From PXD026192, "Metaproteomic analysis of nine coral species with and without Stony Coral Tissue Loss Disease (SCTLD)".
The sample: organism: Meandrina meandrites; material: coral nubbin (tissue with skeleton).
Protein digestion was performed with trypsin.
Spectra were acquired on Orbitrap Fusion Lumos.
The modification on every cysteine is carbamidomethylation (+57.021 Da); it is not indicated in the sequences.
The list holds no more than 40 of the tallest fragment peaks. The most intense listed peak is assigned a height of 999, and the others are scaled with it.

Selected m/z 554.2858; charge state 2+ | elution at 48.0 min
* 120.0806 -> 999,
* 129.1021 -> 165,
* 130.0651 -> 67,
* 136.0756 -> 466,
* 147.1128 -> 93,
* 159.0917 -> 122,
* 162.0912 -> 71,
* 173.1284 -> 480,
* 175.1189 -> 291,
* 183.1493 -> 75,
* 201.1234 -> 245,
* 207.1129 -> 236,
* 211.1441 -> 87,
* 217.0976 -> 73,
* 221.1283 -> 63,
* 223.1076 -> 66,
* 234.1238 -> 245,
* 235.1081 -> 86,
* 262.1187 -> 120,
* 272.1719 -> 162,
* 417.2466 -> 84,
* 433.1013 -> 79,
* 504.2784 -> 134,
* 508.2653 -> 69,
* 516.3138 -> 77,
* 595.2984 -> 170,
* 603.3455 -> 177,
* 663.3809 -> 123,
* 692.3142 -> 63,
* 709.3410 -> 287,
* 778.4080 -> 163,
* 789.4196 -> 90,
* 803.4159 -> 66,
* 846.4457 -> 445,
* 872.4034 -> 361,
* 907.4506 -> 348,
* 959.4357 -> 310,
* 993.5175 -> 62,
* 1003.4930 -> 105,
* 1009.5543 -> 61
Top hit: NFGWVSLER
Confidence in the match: confident, 99%
PTMs: none; Elemental formula: C51H74N14O14; Theoretical neutral mass: 1106.5509 Da; Matched intensity: 37%; Cleavages seen: 7 of 8; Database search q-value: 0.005; Residues whose order the peaks leave open: L7-E8
Peak assignments:
- y1, 175.12
- y3, 417.25
- y4, 504.28
- y5, 603.35
- y6, 789.42
- y7, 846.45
- y8, 993.52
- b2, 262.12
- a2, 234.12
- Imm-F, 120.08
- Imm-W, 159.09